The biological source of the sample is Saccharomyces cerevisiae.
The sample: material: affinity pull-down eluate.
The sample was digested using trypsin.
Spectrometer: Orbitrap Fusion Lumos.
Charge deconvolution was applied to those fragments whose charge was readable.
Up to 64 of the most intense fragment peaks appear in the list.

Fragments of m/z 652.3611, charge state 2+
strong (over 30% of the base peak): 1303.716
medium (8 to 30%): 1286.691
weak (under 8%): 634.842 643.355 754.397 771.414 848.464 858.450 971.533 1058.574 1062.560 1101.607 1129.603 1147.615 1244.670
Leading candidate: RGLEIAMSLSAR
Certainty: 90%
Elemental formula: C54H98N18O17S
Calculated mass: 1302.7078 Da
Precursor mass error: -0.1 ppm
Backbone bonds with an ion: 7 of 11
From protein: Methionine--tRNA ligase, cytoplasmic (MES1, P00958)
Species: Saccharomyces cerevisiae
Order not fixed by the main ion series: G2-E4, I5-M7
Fragment annotation: y8 at 848.464, y11 at 1147.615, b7 at 771.414, b8 at 858.450, b9 at 971.533, b10 at 1058.574, b11 at 1129.603, b7-NH3 at 754.397, a11 at 1101.607, precursor-H2O^2 at 643.355, precursor at 1303.716